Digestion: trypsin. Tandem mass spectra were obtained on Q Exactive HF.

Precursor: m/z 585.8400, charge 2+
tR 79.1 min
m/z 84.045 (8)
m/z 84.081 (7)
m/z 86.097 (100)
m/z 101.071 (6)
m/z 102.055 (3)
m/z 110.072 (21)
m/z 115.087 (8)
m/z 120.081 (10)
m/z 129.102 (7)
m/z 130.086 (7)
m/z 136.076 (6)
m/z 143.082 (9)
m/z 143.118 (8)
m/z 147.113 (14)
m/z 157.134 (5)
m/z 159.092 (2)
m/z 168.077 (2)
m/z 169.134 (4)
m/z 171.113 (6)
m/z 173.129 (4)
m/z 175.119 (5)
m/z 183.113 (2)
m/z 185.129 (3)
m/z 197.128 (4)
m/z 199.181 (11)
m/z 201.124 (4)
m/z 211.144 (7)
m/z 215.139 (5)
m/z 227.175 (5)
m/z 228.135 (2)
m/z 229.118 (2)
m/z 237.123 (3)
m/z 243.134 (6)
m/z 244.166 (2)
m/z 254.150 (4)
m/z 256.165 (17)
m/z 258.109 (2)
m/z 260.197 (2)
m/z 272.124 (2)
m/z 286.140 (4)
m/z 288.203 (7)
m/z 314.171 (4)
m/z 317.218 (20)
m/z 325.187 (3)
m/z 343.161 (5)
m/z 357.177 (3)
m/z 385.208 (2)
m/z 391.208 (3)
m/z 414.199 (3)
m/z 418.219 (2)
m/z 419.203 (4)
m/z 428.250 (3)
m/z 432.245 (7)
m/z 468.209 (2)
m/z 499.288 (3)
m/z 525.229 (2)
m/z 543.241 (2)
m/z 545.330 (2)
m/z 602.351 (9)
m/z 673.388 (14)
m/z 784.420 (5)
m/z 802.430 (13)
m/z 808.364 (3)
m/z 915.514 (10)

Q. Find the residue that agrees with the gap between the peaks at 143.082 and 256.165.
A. The observed gap, 113.083, agrees with the residue mass of leucine or isoleucine (L/I), 113.084.

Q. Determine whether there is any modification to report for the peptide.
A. No.

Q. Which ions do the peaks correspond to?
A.
mz,ion
147.11,y1
260.20,y2
317.22,y3
432.25,y4
545.33,y5
602.35,y6
673.39,y7
802.43,y8
915.51,y9
143.08,b2
256.17,b3
129.10,y1-H2O
130.09,y1-NH3
784.42,y8-H2O
115.09,a2
143.12,internal GL-CO
157.13,internal AI-CO
171.11,internal GL
185.13,internal AI
199.18,internal IL-CO
201.12,internal LD-CO
215.14,internal LE-CO
227.18,internal IL
229.12,internal LD
243.13,internal LE
258.11,internal EAG
286.14,internal GLD
314.17,internal LEA
343.16,internal GLDG
357.18,internal AGLD
84.05,imm(E-H2O)
84.08,imm(K-NH3)
86.10,imm(L/I)
102.06,imm(E)

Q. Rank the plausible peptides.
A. AAILEAGLDGIK - high

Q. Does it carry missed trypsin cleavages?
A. No missed cleavages.

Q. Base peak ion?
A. The ion imm(L/I) accounts for m/z 86.097: the immonium ion of leucine or isoleucine.